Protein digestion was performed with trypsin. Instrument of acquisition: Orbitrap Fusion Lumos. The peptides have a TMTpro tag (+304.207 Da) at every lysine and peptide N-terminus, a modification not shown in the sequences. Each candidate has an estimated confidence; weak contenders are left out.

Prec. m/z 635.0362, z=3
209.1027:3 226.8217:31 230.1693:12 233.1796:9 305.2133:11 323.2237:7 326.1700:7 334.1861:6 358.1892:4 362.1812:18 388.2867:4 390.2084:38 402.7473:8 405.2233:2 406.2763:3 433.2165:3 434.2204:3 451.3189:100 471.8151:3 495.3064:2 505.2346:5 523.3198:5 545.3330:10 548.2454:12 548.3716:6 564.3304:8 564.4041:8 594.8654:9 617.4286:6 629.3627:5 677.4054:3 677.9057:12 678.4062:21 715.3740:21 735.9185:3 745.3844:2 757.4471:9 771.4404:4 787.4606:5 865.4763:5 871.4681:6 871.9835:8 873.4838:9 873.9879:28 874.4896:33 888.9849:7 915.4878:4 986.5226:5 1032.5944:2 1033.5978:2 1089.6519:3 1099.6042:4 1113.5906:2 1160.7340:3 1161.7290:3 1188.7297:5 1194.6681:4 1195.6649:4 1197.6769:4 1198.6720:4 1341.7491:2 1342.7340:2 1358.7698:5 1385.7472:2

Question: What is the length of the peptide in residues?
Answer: 15 amino acid residues.

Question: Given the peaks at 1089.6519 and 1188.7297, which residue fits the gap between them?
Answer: Observed difference: 99.0778. Matching residue: valine (V). Residue mass: 99.0684.

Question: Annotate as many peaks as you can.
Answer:
ion	m/z
whole tag	305.2133
int. PLD	326.1700
y7++	358.1892
y4	390.2084
b4++	402.7473
y5	505.2346
b7++	545.3330
b8++	594.8654
precursor-NH3+++	629.3627
y7	715.3740
b11++	757.4471
b4-NH3	787.4606
y9	915.4878
y10	986.5226
b7	1089.6519
y11	1099.6042
a8	1160.7340
a8 iso1	1161.7290
b8	1188.7297

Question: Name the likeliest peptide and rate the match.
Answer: TRLEIATVPLDSGAR
Assignment confidence: secure
Other contenders: none

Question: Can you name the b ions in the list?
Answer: b4, b7, b8 and b11.